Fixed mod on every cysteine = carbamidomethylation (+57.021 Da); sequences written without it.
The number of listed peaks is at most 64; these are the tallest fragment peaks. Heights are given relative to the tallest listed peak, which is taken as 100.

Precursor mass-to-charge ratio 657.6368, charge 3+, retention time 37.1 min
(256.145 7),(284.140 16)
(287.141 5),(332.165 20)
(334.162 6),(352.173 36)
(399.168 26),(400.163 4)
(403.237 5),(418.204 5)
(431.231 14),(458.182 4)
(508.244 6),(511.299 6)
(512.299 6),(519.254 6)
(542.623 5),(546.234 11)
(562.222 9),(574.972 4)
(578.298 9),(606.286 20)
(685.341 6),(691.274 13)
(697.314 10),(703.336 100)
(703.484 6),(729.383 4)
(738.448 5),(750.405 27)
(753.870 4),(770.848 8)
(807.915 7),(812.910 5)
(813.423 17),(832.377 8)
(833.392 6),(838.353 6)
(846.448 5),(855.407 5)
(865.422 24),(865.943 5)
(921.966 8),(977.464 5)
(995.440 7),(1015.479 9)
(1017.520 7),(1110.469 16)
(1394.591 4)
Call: SLMVFPWDYEPSTGDAR
Confidence: near certain
Modifications: none | Chemical formula: C89H127N21O28S | Monoisotopic mass: 1969.8880 Da | Mass error: +0.3 ppm | Explained intensity: 60% | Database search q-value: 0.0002 | Protein's organism: Myxococcus xanthus | Neutral mass: 1969.889 Da
Peak annotations:
(256.145 7) (PW-CO internal),(284.140 16) (PW internal)
(287.141 5) (?),(332.165 20) (b_3)
(334.162 6) (?),(352.173 36) (y_7^2)
(399.168 26) (PWD internal),(400.163 4) (?)
(403.237 5) (a_4),(418.204 5) (y_4)
(431.231 14) (b_4),(458.182 4) (?)
(508.244 6) (?),(511.299 6) (?)
(512.299 6) (?),(519.254 6) (y_5)
(542.623 5) (?),(546.234 11) (FPWD internal)
(562.222 9) (?),(574.972 4) (?)
(578.298 9) (b_5),(606.286 20) (y_6)
(685.341 6) (?),(691.274 13) (PWDYE internal)
(697.314 10) (y_12^2),(703.336 100) (y_7)
(703.484 6) (?),(729.383 4) (?)
(738.448 5) (?),(750.405 27) (?)
(753.870 4) (?),(770.848 8) (y_13^2)
(807.915 7) (?),(812.910 5) (?)
(813.423 17) (?),(832.377 8) (y_8)
(833.392 6) (?),(838.353 6) (?)
(846.448 5) (?),(855.407 5) (?)
(865.422 24) (?),(865.943 5) (?)
(921.966 8) (?),(977.464 5) (?)
(995.440 7) (y_9),(1015.479 9) (?)
(1017.520 7) (?),(1110.469 16) (y_10)
(1394.591 4) (?)

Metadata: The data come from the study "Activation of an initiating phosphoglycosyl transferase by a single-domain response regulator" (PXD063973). The sample derives from Myxococcus xanthus DK 1622. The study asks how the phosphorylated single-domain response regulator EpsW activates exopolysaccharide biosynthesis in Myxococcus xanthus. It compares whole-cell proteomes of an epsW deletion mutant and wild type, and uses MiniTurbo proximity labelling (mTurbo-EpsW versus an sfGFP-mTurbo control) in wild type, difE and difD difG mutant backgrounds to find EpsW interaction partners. Sample details: strain: DK1622 background; material: cells. Peptides were generated by digestion with trypsin. Instrument used: Orbitrap Exploris 480. Fragmentation used: HCD.